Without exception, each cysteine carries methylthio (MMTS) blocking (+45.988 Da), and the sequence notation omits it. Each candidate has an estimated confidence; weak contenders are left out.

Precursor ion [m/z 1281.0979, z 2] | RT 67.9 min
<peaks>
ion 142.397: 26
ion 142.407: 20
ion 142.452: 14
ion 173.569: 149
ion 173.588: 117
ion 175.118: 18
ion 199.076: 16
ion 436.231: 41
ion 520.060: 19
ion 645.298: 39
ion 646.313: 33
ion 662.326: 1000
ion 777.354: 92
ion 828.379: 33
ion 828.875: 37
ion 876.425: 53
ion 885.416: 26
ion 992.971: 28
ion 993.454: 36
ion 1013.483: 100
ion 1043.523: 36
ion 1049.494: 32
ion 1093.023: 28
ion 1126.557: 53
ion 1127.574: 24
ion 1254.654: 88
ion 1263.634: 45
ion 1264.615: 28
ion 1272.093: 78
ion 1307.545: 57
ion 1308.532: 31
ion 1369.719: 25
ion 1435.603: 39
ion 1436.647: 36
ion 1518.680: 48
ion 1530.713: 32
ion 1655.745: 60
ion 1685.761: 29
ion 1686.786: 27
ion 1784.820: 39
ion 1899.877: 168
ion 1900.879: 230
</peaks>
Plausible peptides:
1. GTFASLSELHCDKLHVDPENFR: 0.99
Molecular formula: C111H169N31O35S2; Intensity explained: 78%; Backbone bonds with an ion: 13 of 21; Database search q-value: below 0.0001
Annotation: {"175.12": "y(1)", "436.23": "y(3)", "662.33": "y(5)", "777.35": "y(6)", "876.43": "y(7)", "1013.48": "y(8)", "1126.56": "y(9)", "1254.65": "y(10)", "1518.68": "y(12)", "1655.75": "y(13)", "828.38": "y(13)^2+", "992.97": "y(16)^2+", "1049.49": "y(17)^2+", "1093.02": "y(18)^2+", "1043.52": "b(10)", "1307.55": "b(12)", "1685.76": "b(15)", "1784.82": "b(16)", "1899.88": "b(17)", "645.30": "y(5)-17", "646.31": "b(7)-18", "1530.71": "b(14)-18", "1272.09": "p-18^2+", "828.88": "y(13)^2+ iso1", "1900.88": "b(17) iso1"}

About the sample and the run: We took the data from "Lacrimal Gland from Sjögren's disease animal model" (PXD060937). The specimen is from Mus musculus. The study compares the lacrimal gland proteome of a mouse model of Sjögren's disease and aqueous-deficient dry eye with wild-type control mice. Lacrimal glands from 38-week-old male NOD-derived NOR/LtJ mice and age- and sex-matched BALB/c controls were analysed by label-free quantitative proteomics. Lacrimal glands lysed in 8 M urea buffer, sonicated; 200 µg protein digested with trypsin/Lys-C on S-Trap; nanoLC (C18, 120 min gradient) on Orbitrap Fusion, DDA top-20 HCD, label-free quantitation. Recorded for this sample: material: lacrimal gland; strain: BALB/c; health: healthy control; time: 38 weeks of age; extract: urea lysate, S-Trap tryptic digest. The digesting enzyme was trypsin. Setup: Orbitrap Fusion ETD, HCD.